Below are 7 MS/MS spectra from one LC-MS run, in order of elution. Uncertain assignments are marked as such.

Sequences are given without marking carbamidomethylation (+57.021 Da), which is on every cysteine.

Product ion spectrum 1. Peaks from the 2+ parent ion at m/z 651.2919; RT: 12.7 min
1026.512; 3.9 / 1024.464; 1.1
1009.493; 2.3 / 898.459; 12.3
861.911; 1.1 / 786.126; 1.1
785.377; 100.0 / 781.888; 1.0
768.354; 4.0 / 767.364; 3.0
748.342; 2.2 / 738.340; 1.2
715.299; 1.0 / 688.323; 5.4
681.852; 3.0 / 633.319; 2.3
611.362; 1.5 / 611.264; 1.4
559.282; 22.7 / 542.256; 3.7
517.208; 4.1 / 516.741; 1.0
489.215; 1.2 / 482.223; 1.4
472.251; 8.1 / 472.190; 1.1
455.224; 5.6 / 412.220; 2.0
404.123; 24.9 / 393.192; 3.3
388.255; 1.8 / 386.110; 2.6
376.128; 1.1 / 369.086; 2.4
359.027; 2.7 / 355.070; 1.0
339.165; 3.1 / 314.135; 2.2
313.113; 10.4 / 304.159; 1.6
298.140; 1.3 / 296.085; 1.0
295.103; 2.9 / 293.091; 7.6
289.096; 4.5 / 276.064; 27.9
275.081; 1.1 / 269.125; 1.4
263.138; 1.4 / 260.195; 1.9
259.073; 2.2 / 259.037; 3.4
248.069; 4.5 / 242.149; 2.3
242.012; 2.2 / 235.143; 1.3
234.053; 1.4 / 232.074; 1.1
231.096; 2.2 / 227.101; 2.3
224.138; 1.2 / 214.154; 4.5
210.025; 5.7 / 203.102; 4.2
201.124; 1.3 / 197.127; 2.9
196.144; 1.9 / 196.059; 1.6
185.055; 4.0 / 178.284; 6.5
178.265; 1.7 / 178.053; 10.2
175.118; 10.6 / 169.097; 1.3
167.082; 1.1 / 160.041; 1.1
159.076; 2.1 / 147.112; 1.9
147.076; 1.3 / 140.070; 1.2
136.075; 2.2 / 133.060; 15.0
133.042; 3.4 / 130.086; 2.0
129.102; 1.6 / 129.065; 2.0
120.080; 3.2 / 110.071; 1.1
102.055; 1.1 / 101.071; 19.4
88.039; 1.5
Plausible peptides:
1. DCQLPESPAER 99%
Annotated peaks: 785.377: y7 | 276.064: b2 | 404.123: b3 | 559.282: y5 | 101.071: immonium Q | 898.459: y8 | 175.118: y1 | 472.251: y4 | 455.224: y4-NH3 | 688.323: y6 | 214.154: internal QL-CO | 248.069: a2 | 289.096: internal CQ | 517.208: b4 | 768.354: y7-NH3 | 1026.512: y9 | 542.256: y5-NH3 | 133.042: immonium C(cam) | 393.192: y7++ | 767.364: y7-H2O | 386.110: b3-H2O | 1009.493: y9-NH3 | 227.101: internal PE | 242.149: internal QL | 314.135: internal PES | 304.159: y2 | 88.039: a1 | 482.223: internal PESPA | 611.264: internal PESPAE | 169.097: internal PA | 298.140: internal PAE | 489.215: a4 | 102.055: immonium E | 376.128: a3

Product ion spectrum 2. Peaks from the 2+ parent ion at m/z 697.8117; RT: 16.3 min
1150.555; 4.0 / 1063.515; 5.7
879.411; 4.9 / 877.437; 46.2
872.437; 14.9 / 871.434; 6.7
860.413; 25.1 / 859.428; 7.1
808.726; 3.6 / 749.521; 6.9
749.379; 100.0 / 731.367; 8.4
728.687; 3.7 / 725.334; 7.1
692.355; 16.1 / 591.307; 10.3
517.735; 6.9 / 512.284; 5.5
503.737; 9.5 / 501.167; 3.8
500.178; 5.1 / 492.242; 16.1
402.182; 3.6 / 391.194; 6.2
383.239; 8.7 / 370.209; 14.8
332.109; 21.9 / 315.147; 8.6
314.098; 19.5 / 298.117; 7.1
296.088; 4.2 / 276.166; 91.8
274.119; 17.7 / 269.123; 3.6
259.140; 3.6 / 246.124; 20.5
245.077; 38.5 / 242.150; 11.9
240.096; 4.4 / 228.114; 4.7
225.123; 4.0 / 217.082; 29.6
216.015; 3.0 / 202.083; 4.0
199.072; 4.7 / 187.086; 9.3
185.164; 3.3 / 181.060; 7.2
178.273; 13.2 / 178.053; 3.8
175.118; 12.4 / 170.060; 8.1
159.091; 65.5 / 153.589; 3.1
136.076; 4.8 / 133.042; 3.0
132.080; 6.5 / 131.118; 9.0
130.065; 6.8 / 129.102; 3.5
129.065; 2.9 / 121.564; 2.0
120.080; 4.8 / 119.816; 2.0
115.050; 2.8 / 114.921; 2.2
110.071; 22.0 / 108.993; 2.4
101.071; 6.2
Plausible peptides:
1. DESWQGTVTDTR 99%
Annotated peaks: 749.379: y7 | 276.166: y2 | 159.091: immonium W | 877.437: y8 | 245.077: b2 | 217.082: a2 | 860.413: y8-NH3 | 332.109: b3 | 246.124: internal SW-CO | 314.098: b3-H2O | 274.119: internal SW | 492.242: y4 | 692.355: y6 | 175.118: y1 | 591.307: y5 | 315.147: internal WQ | 731.367: y7-H2O | 859.428: y8-H2O | 391.194: y3 | 101.071: immonium Q | 1063.515: y9 | 500.178: b4-H2O | 1150.555: y10 | 259.140: y2-NH3

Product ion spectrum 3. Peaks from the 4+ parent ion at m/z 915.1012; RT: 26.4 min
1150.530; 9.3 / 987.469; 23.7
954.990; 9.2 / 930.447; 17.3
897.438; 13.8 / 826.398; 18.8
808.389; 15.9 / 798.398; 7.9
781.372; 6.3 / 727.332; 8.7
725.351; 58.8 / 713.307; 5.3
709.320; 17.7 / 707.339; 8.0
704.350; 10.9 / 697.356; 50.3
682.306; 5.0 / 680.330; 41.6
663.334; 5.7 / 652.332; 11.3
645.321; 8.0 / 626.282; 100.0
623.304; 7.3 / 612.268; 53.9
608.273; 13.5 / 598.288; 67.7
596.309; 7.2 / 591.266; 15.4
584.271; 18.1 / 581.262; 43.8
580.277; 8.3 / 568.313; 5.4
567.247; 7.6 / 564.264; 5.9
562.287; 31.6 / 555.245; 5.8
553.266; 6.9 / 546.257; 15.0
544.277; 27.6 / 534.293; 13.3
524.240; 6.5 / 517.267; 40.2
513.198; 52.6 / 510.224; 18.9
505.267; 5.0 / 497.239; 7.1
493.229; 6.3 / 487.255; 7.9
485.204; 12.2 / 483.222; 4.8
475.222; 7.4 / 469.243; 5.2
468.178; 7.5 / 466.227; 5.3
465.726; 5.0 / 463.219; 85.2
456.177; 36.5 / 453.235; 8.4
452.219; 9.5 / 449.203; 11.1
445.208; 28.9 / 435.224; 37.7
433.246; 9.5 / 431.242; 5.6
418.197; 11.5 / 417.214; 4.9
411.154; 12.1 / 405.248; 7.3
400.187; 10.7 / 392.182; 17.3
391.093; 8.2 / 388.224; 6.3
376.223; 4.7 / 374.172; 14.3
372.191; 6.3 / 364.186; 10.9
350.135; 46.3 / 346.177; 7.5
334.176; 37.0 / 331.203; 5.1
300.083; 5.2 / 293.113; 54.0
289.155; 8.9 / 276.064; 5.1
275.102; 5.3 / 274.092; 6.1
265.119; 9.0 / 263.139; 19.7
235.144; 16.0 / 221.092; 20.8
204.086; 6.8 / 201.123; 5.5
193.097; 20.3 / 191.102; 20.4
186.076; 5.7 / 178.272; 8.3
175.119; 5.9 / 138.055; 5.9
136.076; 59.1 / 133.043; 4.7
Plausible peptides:
1. DCDPGYHAGPEGTCDDVDECQEYGPEICGAQR 90%
Annotated peaks: 136.076: immonium Y | 987.469: y9 | 930.447: y8 | 591.266: y5 | 704.350: y6 | 1150.530: y10 | 391.093: b3 | 175.119: y1 | 431.242: y4 | 466.227: y8++ isotope | 276.064: b2 | 465.726: y8++ | 133.043: immonium C(cam)

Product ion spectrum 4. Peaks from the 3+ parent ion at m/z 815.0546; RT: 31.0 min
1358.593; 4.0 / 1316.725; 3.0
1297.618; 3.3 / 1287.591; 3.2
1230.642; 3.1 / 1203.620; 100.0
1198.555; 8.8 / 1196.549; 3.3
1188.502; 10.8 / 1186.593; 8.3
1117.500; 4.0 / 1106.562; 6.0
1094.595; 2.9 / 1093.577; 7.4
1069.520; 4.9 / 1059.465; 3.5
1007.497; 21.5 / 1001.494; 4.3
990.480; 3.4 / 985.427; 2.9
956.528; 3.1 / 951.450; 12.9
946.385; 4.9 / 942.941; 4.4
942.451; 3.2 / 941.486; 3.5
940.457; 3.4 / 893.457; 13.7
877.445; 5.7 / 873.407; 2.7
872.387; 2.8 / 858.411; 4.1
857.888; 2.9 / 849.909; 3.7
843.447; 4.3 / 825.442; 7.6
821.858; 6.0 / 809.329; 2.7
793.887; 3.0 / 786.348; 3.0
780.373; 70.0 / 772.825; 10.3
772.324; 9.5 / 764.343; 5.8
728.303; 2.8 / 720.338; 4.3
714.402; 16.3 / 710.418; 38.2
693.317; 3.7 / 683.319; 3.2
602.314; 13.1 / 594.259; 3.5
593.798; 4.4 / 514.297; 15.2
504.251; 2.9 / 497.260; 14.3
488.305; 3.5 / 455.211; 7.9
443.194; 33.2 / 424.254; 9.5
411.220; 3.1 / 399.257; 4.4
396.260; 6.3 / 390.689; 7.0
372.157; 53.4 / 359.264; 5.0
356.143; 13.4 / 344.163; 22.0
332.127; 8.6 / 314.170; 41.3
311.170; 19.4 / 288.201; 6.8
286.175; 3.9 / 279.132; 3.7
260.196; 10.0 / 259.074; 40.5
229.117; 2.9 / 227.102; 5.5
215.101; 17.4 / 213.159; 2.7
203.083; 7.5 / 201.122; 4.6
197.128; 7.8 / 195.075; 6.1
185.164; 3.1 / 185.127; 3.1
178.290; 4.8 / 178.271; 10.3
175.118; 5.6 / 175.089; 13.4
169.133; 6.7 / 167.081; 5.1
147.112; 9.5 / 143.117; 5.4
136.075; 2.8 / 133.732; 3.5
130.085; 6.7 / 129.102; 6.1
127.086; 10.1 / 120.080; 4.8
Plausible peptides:
1. [-17.0265]-QM[+15.9949]IAVADENQNHHLEPEEVLK 99%
Annotated peaks: 372.157: b3 | 259.074: b2 | 443.194: b4 | 344.163: a3 | 714.402: y6 | 356.143: internal EPE | 951.450: y16++ | 260.196: y2 | 147.112: y1 | 455.211: internal PEEV | 1093.577: y9 | 130.085: y1-NH3 | 129.102: y1-H2O | 195.075: b2-CH4SO | 359.264: y3 | 942.941: y16-NH3++ | 843.447: y7 | 858.411: y14++ | 849.909: y14-NH3++ | 488.305: y4 | 942.451: y16-H2O++ | 956.528: y8 | 1230.642: y10
Probably mixed in: VDVIPVNLPGEHGQR [z=2] - 175.118: y1 | 215.101: b2 | 314.170: b3 | 683.319: y6 | 780.373: y7 | 893.457: y8 | 1007.497: y9 | 1106.562: y10 | 1203.620: y11

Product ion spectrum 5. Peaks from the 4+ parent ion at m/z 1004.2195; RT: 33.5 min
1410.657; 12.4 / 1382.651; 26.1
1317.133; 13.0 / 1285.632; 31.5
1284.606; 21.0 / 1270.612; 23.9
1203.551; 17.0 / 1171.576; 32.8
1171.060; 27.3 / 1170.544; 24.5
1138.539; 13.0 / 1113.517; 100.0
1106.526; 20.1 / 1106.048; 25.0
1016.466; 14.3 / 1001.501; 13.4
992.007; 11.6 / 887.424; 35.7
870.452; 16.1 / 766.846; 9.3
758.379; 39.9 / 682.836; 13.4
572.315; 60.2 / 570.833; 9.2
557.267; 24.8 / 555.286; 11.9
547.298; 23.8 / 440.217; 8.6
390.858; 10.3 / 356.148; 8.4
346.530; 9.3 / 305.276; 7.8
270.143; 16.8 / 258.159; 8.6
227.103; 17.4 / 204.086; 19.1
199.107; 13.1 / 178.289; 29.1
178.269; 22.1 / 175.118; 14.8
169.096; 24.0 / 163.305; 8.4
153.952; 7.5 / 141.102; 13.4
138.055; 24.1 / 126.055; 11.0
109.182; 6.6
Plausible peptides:
1. RYVQPPEMIGPM[+15.9949]RPEQFSDEVEPATPEEGEPATQR 85%
Annotated peaks: 1113.517: y10 | 572.315: y5 | 758.379: y7 | 887.424: y8 | 1171.576: b10 | 1382.651: y13 | 557.267: y10++ | 169.096: internal PA | 547.298: b4 | 227.103: internal PE | 270.143: internal PAT | 870.452: b7 | 175.118: y1 | 1016.466: y9 | 682.836: y13-H2O++ | 1001.501: b8 | 141.102: internal PA-CO | 199.107: internal TP | 555.286: y5-NH3 | 356.148: internal PEE

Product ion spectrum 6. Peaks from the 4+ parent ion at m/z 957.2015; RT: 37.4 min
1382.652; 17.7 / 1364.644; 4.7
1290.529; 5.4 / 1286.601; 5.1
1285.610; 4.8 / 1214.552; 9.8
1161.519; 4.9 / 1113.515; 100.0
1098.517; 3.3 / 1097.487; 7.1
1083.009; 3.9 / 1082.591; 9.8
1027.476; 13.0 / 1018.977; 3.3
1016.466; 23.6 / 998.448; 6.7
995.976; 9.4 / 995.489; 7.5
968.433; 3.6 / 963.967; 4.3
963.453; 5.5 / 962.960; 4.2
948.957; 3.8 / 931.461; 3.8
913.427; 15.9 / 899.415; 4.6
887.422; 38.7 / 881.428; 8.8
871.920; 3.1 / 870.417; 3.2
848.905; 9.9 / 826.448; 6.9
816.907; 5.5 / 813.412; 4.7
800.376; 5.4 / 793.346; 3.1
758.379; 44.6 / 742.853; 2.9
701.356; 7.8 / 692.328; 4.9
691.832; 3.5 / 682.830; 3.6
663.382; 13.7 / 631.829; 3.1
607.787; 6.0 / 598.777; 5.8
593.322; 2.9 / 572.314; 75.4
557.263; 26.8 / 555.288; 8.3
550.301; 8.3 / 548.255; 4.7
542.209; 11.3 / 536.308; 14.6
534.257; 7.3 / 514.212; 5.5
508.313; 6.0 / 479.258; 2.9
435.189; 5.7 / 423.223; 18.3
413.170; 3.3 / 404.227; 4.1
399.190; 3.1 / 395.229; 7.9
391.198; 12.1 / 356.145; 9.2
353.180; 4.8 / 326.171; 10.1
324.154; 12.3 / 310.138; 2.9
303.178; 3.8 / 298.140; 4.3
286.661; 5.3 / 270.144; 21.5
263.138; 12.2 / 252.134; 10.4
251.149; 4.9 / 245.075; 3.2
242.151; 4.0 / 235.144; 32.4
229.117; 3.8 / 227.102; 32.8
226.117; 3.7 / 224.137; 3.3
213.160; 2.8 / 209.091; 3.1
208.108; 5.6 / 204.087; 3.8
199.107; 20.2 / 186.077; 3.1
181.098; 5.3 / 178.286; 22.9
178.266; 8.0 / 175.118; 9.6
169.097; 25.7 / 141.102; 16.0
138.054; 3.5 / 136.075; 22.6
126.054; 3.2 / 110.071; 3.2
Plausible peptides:
1. YVQPPEVIGPM[+15.9949]RPEQFSDEVEPATPEEGEPATQR 90%
Annotated peaks: 1113.515: y10 | 572.314: y5 | 758.379: y7 | 887.422: y8 | 227.102: internal PE | 235.144: a2 | 557.263: y10++ | 169.097: internal PA | 1016.466: y9 | 136.075: immonium Y | 270.144: internal PAT | 199.107: internal TP | 423.223: internal PPEV | 1382.652: y13 | 141.102: internal PA-CO | 536.308: internal PPEVI | 324.154: internal PPE | 263.138: b2 | 391.198: b3 | 542.209: internal PEEGE | 252.134: internal PAT-H2O | 326.171: internal PEV | 1214.552: y11 | 175.118: y1 | 356.145: internal PEE | 555.288: y5-NH3 | 701.356: y6 | 998.448: y9-H2O | 607.787: y11++ | 598.777: y11-H2O++ | 181.098: internal TP-H2O | 286.661: y5++ | 692.328: y13++ isotope | 1285.610: y12 | 548.255: y10-H2O++ | 813.412: b7 | 1364.644: y13-H2O | 298.140: internal EPA | 404.227: y3 | 229.117: internal EV | 303.178: y2 | 226.117: internal QP | 682.830: y13-H2O++ | 691.832: y13++ | 413.170: internal PEEG | 870.417: y16++ | 245.075: internal DE | 399.190: internal EPAT | 209.091: internal PE-H2O | 213.160: internal VI

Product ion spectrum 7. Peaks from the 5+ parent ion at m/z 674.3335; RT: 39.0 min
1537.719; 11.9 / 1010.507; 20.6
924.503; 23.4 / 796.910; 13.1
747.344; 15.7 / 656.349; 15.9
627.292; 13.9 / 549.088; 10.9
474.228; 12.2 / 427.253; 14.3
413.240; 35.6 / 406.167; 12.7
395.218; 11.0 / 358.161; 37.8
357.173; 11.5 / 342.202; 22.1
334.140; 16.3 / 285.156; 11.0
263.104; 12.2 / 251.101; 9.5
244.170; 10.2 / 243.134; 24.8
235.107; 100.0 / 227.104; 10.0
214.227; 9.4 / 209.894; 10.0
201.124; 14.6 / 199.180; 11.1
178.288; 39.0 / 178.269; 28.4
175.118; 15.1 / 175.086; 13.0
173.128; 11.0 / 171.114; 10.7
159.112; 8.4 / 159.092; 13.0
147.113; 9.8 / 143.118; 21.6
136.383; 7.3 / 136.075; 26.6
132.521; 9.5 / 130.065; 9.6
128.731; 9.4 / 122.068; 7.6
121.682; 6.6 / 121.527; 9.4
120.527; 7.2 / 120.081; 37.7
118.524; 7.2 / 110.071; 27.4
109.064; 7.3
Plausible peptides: unidentified

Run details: The biological material was derived from Homo sapiens. Experimental condition: material: conditioned medium; strain: follower subpopulation. The sample was digested using trypsin. Fragment spectra were generated by HCD and measured on Thermo Orbitrap Fusion Lumos Tribrid.